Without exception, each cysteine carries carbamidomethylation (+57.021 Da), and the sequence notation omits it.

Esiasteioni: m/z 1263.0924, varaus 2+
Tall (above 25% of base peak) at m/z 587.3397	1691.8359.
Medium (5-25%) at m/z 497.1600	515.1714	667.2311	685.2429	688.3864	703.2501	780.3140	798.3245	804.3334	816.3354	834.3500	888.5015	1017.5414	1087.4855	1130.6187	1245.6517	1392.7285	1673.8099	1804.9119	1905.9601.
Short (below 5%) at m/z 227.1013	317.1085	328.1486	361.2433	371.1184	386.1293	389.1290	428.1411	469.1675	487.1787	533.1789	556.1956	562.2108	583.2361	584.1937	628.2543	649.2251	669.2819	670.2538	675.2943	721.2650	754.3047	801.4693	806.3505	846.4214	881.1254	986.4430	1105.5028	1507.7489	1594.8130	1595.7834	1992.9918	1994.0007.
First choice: ESGDGSSTLPSDFDLESLTPETLK (confidence 99%)
Modifications: none
Mass error: -0.1 ppm
Backbone bonds with an ion: 15 of 23
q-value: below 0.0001
Source protein: serine--tRNA ligase (NEZAVI_LOCUS10648, A0A9P0HH46)
Measured neutral mass: 2524.170 Da
Order not shown by the fragments: E1-D4, G5-S6, P10-S11, P20-E21, T22-K24
Labelled peaks: 1691.84: y15, 587.34: y5, 688.39: y6, 816.34: b9-H2O, 515.17: b6-H2O, 888.50: y8, 1804.91: y16, 834.35: b9, 1673.81: y15-H2O, 1392.73: y12, 1130.62: y10, 703.25: b8-H2O, 1245.65: y11, 1017.54: y9, 1905.96: y17, 801.47: y7, 562.21: PSDFD internal, 806.35: a9, 361.24: y3, 428.14: b5-H2O, 846.42: y15^2, 317.11: SGDG internal, 1507.75: y13, 389.13: b4, 371.12: b4-H2O, 533.18: b6, 1992.99: y18, 721.27: b8, 227.10: PE internal, 675.29: PSDFDL internal, 328.15: TPE internal

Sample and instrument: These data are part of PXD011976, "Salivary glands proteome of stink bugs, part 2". The sample derives from Nezara viridula. The proteins had been digested by trypsin. Acquired on Q Exactive Plus.